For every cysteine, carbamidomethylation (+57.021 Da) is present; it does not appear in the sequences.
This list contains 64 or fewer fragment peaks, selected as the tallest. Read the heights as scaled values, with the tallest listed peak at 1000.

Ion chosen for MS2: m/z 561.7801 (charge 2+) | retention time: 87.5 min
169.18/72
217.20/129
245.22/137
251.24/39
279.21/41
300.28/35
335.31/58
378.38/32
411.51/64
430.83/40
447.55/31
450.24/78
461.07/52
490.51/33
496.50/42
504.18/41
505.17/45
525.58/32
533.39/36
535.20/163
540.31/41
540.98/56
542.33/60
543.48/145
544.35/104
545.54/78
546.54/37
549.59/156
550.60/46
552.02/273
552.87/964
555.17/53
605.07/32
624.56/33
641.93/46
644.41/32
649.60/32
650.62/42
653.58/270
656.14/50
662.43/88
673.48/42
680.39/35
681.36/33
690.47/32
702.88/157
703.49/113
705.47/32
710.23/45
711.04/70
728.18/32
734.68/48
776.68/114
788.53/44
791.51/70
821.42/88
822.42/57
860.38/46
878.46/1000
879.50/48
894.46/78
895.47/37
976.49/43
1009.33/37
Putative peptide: LMSEVLN[+0.9840]GMK
Probability: 0.99
Modified residues: deamidation on N7
Matched intensity: 46%
Neutral mass: 1121.546 Da
Order not shown by the fragments: L1-M2, V5-L6, G8-M9
Ions assigned: [(217.20, "a2"), (245.22, "b2"), (335.31, "y3"), (450.24, "y4"), (542.33, "b5-H2O"), (552.87, "prec-H2O++"), (644.41, "y6-H2O"), (662.43, "y6"), (673.48, "b6"), (788.53, "b7"), (791.51, "y7"), (878.46, "y8"), (879.50, "y8 isotope"), (976.49, "b9")]

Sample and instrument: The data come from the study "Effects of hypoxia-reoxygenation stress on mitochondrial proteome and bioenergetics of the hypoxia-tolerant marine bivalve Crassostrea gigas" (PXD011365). This one is from Magallana gigas. Sample conditions: material: gill mitochondria; extract: phosphoprotein-enriched mitochondrial proteins. The protease used was trypsin. Ions fragmented via CID. MS2 resolution: low (0.5 m/z tolerance).